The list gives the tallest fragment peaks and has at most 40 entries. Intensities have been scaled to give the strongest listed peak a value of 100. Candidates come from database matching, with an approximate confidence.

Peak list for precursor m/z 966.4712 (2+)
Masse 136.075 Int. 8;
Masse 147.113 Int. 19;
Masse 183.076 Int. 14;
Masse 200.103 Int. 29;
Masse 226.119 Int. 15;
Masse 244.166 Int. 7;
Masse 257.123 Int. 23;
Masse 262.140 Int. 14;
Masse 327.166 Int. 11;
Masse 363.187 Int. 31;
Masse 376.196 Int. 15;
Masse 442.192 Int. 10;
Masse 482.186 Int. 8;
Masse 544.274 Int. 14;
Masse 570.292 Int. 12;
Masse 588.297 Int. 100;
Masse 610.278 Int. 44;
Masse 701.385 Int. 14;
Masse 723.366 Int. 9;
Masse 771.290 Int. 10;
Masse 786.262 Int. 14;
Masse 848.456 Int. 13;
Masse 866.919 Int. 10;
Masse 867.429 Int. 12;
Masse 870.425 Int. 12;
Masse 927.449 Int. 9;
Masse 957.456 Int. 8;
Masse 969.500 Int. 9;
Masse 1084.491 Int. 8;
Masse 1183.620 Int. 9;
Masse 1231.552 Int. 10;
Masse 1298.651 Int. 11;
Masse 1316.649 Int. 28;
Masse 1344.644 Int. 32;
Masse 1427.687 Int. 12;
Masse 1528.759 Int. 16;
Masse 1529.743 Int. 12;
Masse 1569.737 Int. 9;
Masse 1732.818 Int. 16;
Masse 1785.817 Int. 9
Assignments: y1 (147.113) | b2-NH3 (183.076) | b2 (200.103) | PQ internal (226.119) | b3 (257.123) | y2 (262.140) | PQT internal (327.166) | y3 (363.187) | PQTD internal (442.192) | y5-H2O (570.292) | y5 (588.297) | y6 (701.385) | b7 (771.290) | y7 (848.456) | y15++ (866.919) | y15++ 13C (867.429) | prec-H2O++ (957.456) | b10 (1084.491) | b11 (1231.552) | y11 (1298.651) | a12 (1316.649) | b12 (1344.644) | y12 (1427.687) | y13 (1528.759) | b14 (1569.737) | y15 (1732.818) | b16 (1785.817)
Peptide call: AQGFTEDTIVFLPQTDK with a sodium ion in place of a proton (+21.982 Da); the site is not settled, probability 90%
Protein match: Prostaglandin-H2 D-isomerase (PTGDS, P41222)
Location: 169-185

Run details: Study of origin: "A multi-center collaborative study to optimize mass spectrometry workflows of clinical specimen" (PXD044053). The sample was sourced from Homo sapiens. The protease used was trypsin. The technique used to fragment the peptides was HCD.